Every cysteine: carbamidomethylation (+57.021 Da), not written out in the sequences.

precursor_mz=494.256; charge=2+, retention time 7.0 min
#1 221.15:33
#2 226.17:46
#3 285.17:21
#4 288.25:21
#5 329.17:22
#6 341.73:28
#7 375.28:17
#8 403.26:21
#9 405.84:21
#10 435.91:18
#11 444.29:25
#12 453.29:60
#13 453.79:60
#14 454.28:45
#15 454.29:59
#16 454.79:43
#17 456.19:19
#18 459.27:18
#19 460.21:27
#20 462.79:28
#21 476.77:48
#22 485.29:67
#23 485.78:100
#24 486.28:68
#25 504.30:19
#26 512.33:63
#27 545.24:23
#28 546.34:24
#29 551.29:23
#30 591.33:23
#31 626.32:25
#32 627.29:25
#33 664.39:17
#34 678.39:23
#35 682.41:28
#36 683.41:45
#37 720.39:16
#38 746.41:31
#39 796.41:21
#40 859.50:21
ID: QLSM(+15.99)HSIR (confident)
Backbone bonds with an ion: 6 of 7
Specificity: one end was not made by the enzyme
Residues the ladder does not order: I7-R8
Matched peaks:
288.25: y2+
329.17: b3+
375.28: y3+
459.27: b4-NH3+
485.29: precursor-H2O++
512.33: y4+
682.41: b6-H2O+
746.41: y6+
796.41: b7-NH3+
859.50: y7+

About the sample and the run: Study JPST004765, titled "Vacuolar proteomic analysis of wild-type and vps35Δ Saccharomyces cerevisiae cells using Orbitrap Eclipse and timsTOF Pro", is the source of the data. Sample source (organism): Saccharomyces cerevisiae. Experimental condition: strain: BY4741; material: isolated vacuoles; genotype: wild type; time: stationary phase. Enzyme: trypsin. Fragment tolerance: 0.5 m/z.